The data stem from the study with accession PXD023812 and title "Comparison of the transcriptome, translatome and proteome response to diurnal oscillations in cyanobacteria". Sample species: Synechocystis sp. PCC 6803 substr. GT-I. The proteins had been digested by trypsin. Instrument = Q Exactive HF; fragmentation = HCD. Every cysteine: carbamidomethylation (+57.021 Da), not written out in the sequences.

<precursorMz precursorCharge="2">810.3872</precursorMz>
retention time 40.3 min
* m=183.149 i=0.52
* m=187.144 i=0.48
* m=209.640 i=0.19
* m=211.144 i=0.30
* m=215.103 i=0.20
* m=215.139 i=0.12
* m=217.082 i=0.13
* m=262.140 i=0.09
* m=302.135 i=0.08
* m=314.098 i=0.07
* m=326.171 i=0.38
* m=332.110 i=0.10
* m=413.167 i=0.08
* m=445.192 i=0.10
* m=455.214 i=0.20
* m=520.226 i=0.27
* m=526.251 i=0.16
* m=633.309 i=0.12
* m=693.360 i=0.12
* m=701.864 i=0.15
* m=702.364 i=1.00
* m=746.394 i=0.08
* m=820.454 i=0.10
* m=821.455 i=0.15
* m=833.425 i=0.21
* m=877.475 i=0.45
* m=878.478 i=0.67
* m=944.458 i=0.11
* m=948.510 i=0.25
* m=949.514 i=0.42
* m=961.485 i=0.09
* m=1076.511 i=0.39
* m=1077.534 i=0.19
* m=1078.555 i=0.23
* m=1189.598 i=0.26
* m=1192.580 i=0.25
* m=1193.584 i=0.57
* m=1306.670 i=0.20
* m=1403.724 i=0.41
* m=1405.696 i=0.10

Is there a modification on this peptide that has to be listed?
No, there is none to report.

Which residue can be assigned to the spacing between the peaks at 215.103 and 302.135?
Subtraction gives 87.032, which matches the residue mass of serine (S) (87.032).

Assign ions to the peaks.
- y2+, 262.140
- y4+, 520.226
- y5+, 633.309
- y6+, 746.394
- y7+, 833.425
- y8+, 961.485
- y9+, 1076.511
- y10+, 1189.598
- b2+, 215.103
- b3+, 302.135
- y8-NH3+, 944.458
- b4-H2O+, 413.167
- b5-H2O+, 526.251
- DSE-H2O internal, 314.098
- DSE internal, 332.110
- DSEL internal, 445.192

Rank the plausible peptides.
VDSELDQSLIEEDK (99%)
Likely also present: TIPLDEAGGTTTLTAR (2+, m/z 808.93): b2+ 215.139, y8+ 820.454, y9+ 877.475, y10+ 948.510, y12+ 1192.580